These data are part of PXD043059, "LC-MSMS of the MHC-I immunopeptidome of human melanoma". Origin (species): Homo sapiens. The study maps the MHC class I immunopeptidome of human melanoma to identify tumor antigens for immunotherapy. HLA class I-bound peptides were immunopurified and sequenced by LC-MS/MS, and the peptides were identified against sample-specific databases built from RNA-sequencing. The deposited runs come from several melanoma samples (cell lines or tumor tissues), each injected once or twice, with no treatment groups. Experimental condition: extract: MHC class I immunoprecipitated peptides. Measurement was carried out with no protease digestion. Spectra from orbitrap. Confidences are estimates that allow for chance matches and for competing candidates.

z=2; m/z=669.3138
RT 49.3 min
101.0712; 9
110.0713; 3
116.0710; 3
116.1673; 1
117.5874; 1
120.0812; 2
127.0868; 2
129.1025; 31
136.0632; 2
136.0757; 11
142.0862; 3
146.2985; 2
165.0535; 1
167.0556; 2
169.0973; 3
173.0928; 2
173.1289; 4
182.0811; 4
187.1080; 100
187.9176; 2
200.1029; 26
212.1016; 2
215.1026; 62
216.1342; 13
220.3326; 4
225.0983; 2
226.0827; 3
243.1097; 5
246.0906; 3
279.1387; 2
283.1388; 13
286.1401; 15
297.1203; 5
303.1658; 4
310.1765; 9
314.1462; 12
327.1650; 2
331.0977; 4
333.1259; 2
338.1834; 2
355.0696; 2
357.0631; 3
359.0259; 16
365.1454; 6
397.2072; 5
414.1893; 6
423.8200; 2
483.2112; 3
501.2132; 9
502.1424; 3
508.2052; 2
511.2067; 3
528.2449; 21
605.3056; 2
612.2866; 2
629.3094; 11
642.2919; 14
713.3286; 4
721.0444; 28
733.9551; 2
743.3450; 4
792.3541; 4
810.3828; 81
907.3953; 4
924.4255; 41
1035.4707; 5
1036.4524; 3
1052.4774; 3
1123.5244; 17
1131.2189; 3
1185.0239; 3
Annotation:
101.07  Imm-Q
136.08  Imm-Y
169.10  internal PA
182.08  y(1)
187.11  a(2)
200.10  internal AQ
212.10  internal NP
215.10  b(2)
216.13  internal SK
243.11  internal QN
246.09  internal NM
283.14  internal NPA
286.14  b(3)
310.18  y(2)
314.15  internal AQN
333.13  internal NMS
397.21  y(3)
501.21  internal PANMS
528.24  b(5)
629.31  internal PANMSK
642.29  y(5)
713.33  y(6)
907.40  y(8)-NH3
924.43  y(8)
1052.48  y(9)
1123.52  y(10)
Best match: DVAQNPANMSKY [near certain, 99%]
PTMs: none
Error: +3.7 ppm
Explained intensity: 60%
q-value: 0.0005
Residues whose order the peaks leave open: D1-V2, N8-M9